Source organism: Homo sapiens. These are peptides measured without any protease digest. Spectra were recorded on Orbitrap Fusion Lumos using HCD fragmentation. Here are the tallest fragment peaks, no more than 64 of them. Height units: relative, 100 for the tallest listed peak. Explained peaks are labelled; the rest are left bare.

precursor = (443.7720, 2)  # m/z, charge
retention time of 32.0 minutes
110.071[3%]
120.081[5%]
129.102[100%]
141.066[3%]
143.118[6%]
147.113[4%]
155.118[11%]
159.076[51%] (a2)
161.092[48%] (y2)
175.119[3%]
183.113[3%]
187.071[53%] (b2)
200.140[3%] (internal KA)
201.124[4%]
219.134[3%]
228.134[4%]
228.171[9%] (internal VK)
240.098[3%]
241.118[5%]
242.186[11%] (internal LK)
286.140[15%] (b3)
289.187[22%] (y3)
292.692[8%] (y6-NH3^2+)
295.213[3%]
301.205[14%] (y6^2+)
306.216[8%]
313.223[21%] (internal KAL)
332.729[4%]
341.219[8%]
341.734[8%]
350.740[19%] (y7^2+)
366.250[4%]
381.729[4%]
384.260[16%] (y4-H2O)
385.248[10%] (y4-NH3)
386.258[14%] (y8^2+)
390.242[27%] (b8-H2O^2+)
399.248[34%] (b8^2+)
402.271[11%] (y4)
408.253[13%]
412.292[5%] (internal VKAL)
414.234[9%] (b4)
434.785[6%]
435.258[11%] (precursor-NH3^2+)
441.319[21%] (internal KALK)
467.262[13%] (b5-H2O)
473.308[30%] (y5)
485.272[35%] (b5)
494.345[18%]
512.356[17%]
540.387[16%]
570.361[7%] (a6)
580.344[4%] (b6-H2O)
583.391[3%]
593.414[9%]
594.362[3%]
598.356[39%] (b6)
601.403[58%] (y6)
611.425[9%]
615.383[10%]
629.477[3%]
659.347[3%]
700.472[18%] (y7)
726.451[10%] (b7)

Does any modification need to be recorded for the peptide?
Modifications to report: none.

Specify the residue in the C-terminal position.
A, that is, alanine.

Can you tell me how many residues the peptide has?
It has 9 residues.

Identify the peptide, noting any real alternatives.
DAVKALKAA
Assignment confidence: 99%

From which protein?
Deoxyribose-phosphate aldolase (DERA, Q9Y315), residues 108 to 116.

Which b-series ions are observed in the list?
b2, b3, b4, b5, b6, b7 and b8.

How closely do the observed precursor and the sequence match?
Compared with the calculated m/z (443.7715), the error amounts to +1.2 ppm.